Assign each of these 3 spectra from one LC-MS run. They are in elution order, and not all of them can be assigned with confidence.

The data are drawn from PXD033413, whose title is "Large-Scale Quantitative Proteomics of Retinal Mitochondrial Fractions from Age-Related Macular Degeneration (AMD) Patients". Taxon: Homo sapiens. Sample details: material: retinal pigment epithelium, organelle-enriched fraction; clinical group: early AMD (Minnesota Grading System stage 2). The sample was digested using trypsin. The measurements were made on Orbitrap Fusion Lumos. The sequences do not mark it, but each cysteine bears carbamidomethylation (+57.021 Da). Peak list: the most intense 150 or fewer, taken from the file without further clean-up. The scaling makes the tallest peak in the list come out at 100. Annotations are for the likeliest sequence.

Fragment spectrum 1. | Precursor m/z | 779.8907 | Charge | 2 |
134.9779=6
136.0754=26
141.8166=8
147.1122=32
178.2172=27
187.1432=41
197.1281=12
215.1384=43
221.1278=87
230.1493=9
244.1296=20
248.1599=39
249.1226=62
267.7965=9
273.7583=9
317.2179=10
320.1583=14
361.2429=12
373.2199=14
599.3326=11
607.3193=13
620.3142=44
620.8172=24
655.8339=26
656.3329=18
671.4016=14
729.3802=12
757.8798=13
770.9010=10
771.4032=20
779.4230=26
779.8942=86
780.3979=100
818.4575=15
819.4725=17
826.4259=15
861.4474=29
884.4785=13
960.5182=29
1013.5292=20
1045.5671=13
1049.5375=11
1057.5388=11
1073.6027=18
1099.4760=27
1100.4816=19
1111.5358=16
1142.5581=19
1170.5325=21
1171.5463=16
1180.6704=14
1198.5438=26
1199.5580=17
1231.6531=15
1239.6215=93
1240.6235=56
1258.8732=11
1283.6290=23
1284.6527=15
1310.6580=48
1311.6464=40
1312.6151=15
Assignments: no ion series assigned
ID: none found
Precursor neutral mass: 1557.767 Da

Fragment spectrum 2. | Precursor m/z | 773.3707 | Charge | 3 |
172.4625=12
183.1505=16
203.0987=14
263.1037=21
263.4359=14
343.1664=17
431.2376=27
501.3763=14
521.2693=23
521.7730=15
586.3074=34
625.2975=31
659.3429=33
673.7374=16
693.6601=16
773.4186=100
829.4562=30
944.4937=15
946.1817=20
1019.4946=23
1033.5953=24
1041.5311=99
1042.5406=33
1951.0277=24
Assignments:
263.1037	N[+0.9840]F internal
431.2376	y3
521.2693	y9++
521.7730	y9++ isotope
659.3429	y5
829.4562	y7
944.4937	y8
1041.5311	y9
1042.5406	y9 isotope
ID: RGGSDTNLN[+0.9840]FDVPDGILDFHK
Estimated confidence: low, 45%
Other candidates: RGGSDTN[+0.9840]LNFDVPDGILDFHK - low, 45%
Precursor neutral mass: 2317.090 Da

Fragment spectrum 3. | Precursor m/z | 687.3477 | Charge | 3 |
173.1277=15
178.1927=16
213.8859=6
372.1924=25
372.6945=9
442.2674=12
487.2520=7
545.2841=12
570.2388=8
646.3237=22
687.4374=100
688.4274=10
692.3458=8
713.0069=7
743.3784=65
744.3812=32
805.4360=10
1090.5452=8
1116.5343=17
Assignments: no ion series assigned
ID: none found
Precursor neutral mass: 2059.021 Da